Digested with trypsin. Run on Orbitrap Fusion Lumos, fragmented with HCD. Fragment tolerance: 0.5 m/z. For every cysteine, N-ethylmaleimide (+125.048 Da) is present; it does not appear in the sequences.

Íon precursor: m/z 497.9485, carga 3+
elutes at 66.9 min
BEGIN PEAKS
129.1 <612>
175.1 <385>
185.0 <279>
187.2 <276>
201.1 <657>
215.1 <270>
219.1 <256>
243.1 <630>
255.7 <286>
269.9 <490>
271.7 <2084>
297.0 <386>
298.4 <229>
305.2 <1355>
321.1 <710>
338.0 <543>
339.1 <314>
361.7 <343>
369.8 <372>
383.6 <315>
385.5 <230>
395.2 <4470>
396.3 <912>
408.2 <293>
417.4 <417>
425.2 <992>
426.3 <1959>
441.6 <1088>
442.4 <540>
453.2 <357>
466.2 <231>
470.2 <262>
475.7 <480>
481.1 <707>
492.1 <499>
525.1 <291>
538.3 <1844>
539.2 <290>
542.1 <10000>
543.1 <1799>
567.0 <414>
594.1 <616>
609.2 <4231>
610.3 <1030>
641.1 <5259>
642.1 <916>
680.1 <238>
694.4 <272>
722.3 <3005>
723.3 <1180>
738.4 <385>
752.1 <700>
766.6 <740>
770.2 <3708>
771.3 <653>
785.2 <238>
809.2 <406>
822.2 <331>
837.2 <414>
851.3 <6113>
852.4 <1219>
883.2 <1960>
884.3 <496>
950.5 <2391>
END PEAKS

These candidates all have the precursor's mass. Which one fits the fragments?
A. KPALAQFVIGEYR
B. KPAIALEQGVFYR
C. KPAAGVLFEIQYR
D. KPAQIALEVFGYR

D, which is KPAQIALEVFGYR.

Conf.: 0.99
Interpreted peaks: 175.1 (y1) | 271.7 (y4^2+) | 297.0 (b3) | 305.2 (b6^2+) | 338.0 (y2) | 361.7 (b7^2+) | 385.5 (y6^2+) | 395.2 (y3) | 396.3 (y3 iso1) | 425.2 (b4) | 426.3 (b8^2+) | 475.7 (b9^2+) | 538.3 (b5) | 539.2 (b5 iso1) | 542.1 (y4) | 543.1 (y4 iso1) | 609.2 (b6) | 610.3 (b6 iso1) | 641.1 (y5) | 642.1 (y5 iso1) | 722.3 (b7) | 723.3 (b7 iso1) | 770.2 (y6) | 771.3 (y6 iso1) | 851.3 (b8) | 852.4 (b8 iso1) | 883.2 (y7) | 884.3 (y7 iso1) | 950.5 (b9)